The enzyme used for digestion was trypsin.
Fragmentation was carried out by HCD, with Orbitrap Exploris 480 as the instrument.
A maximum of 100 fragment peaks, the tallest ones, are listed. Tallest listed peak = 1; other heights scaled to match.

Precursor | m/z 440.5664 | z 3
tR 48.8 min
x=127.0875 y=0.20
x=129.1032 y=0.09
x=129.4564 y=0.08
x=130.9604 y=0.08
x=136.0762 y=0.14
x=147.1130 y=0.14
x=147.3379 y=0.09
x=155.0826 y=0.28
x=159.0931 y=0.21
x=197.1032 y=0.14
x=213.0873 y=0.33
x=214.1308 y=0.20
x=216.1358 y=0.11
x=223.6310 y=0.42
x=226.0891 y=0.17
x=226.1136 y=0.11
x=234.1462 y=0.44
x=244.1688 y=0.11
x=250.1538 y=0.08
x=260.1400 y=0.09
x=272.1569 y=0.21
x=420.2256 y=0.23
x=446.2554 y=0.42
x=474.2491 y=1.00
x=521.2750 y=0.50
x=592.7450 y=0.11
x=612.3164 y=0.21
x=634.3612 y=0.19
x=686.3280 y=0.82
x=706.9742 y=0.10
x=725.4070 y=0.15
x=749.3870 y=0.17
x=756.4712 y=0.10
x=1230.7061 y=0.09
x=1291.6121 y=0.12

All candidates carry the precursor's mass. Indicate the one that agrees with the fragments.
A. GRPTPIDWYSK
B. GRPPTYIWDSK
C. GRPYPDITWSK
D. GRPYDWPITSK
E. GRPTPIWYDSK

Option C. Count the b and y ions that match: 3 for A, 3 for B, 9 for C, 4 for D and 3 for E.

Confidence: 99%
Labelled peaks: y1-H2O (129.1032), Y immonium (136.0762), y1 (147.1130), W immonium (159.0931), b2-NH3 (197.1032), int. PD (213.0873), b2 (214.1308), y2-H2O (216.1358), y2 (234.1462), y3 (420.2256), a4 (446.2554), b4 (474.2491), y4 (521.2750), y5 (634.3612), b6 (686.3280), y6 (749.3870)